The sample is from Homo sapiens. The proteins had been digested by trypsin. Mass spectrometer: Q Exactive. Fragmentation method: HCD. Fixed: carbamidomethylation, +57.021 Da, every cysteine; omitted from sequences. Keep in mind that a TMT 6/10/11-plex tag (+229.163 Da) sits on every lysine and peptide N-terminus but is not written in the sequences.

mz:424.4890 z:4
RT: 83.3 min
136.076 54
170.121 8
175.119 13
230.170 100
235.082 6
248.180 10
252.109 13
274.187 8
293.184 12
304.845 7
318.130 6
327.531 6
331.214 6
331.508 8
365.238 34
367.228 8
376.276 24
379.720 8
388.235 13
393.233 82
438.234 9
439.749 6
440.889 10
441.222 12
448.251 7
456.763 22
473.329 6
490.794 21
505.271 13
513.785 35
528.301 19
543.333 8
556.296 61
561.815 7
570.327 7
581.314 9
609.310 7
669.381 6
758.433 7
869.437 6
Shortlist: {"YYINHNERK": "high"}
Modifications: only the fixed ones
Monoisotopic mass: 1693.9306 Da
Error: -2.2 ppm
Matched intensity: 75%
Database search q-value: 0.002
Protein match: Pleckstrin homology domain-containing family A member 5 (PLEKHA5, Q9HAU0)
Protein positions: 73-81
Order taken from the database: E7-R8
Identified fragments: cleaved tag (230.17); b1 (393.23); b2 (556.30); imm. Y (136.08); y6²⁺ (513.79); a1 (365.24); y1 (376.28); y5²⁺ (456.76); a2 (528.30); y4²⁺ (388.24); internal-NH (252.11); y6-NH3²⁺ (505.27); y4-NH3²⁺ (379.72); y7²⁺ (570.33); y5³⁺ (304.85); y4-NH3 (758.43); y5-NH3²⁺ (448.25); y7-NH3²⁺ (561.82); y3²⁺ (331.21); b3 (669.38)